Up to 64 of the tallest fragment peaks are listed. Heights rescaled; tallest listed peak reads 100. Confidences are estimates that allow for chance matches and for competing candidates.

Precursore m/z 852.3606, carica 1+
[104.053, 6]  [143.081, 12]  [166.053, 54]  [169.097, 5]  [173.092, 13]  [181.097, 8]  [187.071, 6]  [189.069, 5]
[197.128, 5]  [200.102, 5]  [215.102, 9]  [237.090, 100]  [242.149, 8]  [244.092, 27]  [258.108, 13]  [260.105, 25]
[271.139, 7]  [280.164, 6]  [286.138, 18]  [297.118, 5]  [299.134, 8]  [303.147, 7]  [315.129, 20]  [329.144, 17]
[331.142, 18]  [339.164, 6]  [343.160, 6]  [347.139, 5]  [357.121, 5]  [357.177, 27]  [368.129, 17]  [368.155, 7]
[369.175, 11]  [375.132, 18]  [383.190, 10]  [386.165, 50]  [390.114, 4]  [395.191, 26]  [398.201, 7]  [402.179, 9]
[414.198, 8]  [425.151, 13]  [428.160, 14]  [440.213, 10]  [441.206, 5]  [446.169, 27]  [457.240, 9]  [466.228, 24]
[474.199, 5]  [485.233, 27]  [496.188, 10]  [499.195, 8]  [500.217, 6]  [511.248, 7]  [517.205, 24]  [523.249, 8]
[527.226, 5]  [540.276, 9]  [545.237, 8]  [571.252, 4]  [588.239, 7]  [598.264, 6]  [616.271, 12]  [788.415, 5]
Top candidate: AAVDAGMAM[Oxidation], 0.95
Modified residues: oxidation on M9 | Chemical formula: C33H57N9O13S2 | Bond coverage: 7 of 8 | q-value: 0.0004 | Observed mass: 851.353 Da | Residues the ladder does not order: none
Matched peaks: 104.053 imm(M) | 143.081 b2 | 166.053 y1 | 173.092 y2-CH4SO | 237.090 y2 | 242.149 b3 | 244.092 internal DAG | 260.105 internal AGM | 286.138 internal AVD | 331.142 internal AGMA | 339.164 b4-H2O | 343.160 internal VDAG | 357.177 b4 | 368.129 y3 | 375.132 internal DAGM | 425.151 y4 | 457.240 a6 | 485.233 b6 | 496.188 y5 | 598.264 b7-H2O | 616.271 b7

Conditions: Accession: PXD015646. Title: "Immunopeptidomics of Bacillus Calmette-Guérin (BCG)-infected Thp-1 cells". No protease was added before measurement. The instrument in this experiment was Orbitrap Fusion Lumos.